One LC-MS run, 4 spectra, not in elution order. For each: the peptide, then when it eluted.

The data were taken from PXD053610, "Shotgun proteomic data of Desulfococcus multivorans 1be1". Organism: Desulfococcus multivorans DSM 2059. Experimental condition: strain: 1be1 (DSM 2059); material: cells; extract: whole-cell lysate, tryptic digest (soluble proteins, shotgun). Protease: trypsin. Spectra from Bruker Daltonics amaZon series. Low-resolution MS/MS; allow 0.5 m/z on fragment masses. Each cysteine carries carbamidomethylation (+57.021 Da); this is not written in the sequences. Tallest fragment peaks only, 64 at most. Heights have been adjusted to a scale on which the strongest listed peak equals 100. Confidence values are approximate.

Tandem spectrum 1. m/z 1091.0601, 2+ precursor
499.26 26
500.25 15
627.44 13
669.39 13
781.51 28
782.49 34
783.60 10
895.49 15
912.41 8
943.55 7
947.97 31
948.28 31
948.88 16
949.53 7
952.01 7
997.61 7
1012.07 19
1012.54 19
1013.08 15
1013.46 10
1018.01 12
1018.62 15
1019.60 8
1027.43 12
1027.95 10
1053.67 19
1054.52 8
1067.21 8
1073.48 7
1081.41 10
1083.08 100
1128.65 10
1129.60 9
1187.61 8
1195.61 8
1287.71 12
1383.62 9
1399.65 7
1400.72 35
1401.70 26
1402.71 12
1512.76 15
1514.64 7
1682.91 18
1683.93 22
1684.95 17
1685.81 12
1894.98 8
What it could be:
* SAKPDAVICWGTNPGPAVVNK | 0.99
Peak annotations:
- 499.26: b5
- 627.44: y6
- 669.39: b7
- 781.51: y8
- 782.49: b8
- 783.60: b8 13C
- 895.49: y9
- 948.28: y18++
- 952.01: b19-H2O++
- 1012.07: y19++
- 1018.01: b20++
- 1053.67: y11
- 1054.52: y11 13C
- 1128.65: b10
- 1383.62: b13-NH3
- 1399.65: y13
- 1400.72: b13
- 1401.70: b13 13C
- 1512.76: y14
- 1682.91: y16
- 1683.93: y16 13C
- 1894.98: y18
RT: 98.2 min

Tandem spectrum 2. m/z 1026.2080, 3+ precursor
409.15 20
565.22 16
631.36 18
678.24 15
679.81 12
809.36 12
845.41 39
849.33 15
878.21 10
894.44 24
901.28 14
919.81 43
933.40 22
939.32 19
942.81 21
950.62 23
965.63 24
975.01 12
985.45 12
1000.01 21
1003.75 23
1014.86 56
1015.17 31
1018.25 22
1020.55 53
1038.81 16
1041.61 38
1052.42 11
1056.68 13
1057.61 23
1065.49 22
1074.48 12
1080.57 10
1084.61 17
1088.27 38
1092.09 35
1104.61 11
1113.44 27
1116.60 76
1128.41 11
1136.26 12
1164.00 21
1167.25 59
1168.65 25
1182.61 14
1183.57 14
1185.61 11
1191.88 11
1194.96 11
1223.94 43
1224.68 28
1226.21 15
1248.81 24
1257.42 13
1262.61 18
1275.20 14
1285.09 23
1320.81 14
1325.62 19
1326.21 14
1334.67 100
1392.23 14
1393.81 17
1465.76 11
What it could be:
* DFGPTILTGTPSYVLHLAEVASELGVDFK | 0.99
Peak annotations:
- 409.15: y3
- 565.22: y5
- 631.36: b6
- 678.24: y6
- 845.41: b8
- 894.44: y8
- 942.81: b18++
- 965.63: y9
- 1003.75: b10
- 1020.55: precursor-H2O+++
- 1056.68: b20++
- 1088.27: y20++
- 1092.09: b21++
- 1116.60: y21++
- 1167.25: y22++
- 1223.94: y23++
- 1285.09: b25++
- 1334.67: b26++
- 1392.23: b27++
- 1465.76: b28++
RT: 256.1 min

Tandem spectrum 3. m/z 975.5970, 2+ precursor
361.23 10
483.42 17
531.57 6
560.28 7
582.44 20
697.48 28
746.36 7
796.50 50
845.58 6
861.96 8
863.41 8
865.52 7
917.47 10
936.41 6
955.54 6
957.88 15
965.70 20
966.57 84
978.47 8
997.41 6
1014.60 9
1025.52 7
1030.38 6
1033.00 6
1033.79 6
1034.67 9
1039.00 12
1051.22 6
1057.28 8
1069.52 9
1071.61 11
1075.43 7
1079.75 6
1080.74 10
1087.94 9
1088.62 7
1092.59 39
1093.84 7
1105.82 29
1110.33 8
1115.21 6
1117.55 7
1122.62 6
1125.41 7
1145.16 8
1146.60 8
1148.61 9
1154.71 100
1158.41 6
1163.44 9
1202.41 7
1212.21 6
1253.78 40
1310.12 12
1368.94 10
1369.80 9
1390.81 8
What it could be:
* KVLAAVDVPVIVWGTASPK | 0.99
Peak annotations:
- 483.42: b5
- 560.28: y6
- 582.44: b6
- 697.48: b7
- 746.36: y7
- 796.50: b8
- 845.58: y8
- 861.96: y17++
- 865.52: a9
- 966.57: precursor-H2O++
- 1088.62: b11-NH3
- 1105.82: b11
- 1154.71: y11
- 1253.78: y12
- 1368.94: y13
- 1369.80: y13 13C
- 1390.81: b13
RT: 157.0 min

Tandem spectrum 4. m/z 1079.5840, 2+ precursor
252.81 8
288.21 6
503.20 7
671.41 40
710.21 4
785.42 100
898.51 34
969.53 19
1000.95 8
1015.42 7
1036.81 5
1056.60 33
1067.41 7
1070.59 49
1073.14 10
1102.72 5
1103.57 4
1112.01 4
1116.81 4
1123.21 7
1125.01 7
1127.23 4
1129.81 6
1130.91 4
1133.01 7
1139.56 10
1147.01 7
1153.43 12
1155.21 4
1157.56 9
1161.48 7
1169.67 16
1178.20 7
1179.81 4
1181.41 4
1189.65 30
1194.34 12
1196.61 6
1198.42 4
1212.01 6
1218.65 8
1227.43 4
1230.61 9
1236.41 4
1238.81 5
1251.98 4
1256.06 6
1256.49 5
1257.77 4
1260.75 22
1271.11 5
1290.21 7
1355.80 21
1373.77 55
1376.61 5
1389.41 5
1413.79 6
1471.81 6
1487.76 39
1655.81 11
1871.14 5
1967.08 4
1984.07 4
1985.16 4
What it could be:
* ASGGVLFLDEISALNPASQIR | 0.99
Peak annotations:
- 288.21: y2
- 503.20: y4
- 671.41: y6
- 785.42: y7
- 898.51: y8
- 969.53: y9
- 1000.95: y19++
- 1056.60: y10
- 1070.59: precursor-H2O++
- 1102.72: b11
- 1103.57: b11 13C
- 1169.67: y11
- 1189.65: b12
- 1260.75: b13
- 1355.80: b14-H2O
- 1373.77: b14
- 1413.79: y13
- 1487.76: b15
- 1655.81: b17
- 1871.14: b19
- 1967.08: b20-NH3
- 1984.07: b20
- 1985.16: b20 13C
RT: 187.9 min